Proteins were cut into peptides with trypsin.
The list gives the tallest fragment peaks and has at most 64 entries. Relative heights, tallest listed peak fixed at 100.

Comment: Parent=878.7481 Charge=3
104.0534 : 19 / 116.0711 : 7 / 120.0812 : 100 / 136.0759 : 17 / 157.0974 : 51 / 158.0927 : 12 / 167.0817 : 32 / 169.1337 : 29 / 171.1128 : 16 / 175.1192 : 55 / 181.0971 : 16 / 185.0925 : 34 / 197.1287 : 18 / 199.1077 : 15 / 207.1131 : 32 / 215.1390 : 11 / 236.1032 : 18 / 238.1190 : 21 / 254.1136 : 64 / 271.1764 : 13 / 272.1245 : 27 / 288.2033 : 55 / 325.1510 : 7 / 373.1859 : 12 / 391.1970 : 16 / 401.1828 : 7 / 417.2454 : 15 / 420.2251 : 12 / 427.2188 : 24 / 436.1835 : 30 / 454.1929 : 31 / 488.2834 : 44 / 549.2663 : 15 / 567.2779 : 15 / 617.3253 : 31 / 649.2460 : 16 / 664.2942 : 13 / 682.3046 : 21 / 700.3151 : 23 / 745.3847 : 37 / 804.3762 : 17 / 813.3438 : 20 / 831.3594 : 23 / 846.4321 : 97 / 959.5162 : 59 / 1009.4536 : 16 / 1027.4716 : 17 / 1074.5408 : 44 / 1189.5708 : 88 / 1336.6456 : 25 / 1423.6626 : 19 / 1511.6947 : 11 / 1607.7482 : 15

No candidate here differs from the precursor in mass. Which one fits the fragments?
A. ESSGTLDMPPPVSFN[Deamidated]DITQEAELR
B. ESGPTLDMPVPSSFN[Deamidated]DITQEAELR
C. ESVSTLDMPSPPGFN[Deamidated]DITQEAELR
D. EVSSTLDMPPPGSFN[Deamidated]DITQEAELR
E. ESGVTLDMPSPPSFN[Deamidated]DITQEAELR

Answer: B
Compare the matched b and y ions: 12 for A, 17 for B, 12 for C, 13 for D and 12 for E.

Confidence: 0.99
Explained peaks:
175.12 y1
288.20 y2
417.25 y3
488.28 y4
617.33 y5
745.38 y6
846.43 y7
959.52 y8
1074.54 y9
1189.57 y10
1336.65 y11
1423.66 y12
1607.75 y14
804.38 y14(2+)
700.32 b7
831.36 b8
1027.47 b10
158.09 y1-17
271.18 y2-17
454.19 b5-18
567.28 b6-18
682.30 b7-18
813.34 b8-18
157.10 int PS-28
167.08 int PS-18
169.13 int PV-28
171.11 int PT-28
181.10 int PT-18
185.09 int PS
197.13 int PV
199.11 int PT
215.14 int TL
254.11 int PSS-18
272.12 int PSS
427.22 int PTLD
649.25 int PSSFN[Deamidated]D
104.05 imm(M)
120.08 imm(F)